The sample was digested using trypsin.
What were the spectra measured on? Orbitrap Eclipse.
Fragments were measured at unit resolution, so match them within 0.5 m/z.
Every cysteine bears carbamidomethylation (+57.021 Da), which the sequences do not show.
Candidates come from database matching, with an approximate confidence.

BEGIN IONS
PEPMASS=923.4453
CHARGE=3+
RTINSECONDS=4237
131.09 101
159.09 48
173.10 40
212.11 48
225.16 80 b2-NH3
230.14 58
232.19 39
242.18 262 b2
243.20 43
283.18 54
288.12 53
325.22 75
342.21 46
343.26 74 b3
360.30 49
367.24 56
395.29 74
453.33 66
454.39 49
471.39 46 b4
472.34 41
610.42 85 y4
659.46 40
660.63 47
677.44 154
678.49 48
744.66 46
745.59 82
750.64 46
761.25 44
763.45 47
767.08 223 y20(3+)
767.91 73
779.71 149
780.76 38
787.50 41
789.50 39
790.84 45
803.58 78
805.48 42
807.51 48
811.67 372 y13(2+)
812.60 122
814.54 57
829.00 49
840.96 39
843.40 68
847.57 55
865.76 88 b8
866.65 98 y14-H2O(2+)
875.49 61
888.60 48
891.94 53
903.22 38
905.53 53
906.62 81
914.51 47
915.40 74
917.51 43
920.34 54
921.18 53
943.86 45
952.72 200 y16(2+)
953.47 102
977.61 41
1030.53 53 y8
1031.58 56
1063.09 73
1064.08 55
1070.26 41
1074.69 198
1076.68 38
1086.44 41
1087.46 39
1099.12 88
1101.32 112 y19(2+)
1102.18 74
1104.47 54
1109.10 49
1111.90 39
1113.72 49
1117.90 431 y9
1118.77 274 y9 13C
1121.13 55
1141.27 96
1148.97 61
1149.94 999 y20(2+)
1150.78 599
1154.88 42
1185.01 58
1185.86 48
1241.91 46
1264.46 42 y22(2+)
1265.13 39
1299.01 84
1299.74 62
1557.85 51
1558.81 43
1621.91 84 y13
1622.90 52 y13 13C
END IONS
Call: LQTQPPSLPGQPPM(ox)YSGTFDCFRK 90%
Chemical formula: C123H186N32O37S2 | Calculated mass: 2767.3098 Da | Matched intensity: 40% | Bonds covered: 9 of 23 | Observed mass: 2767.314 Da | Stretches of unproven order: L1-Q2, P6-L8, P9-Q11, P12-Y15, G17-D20, C21-K24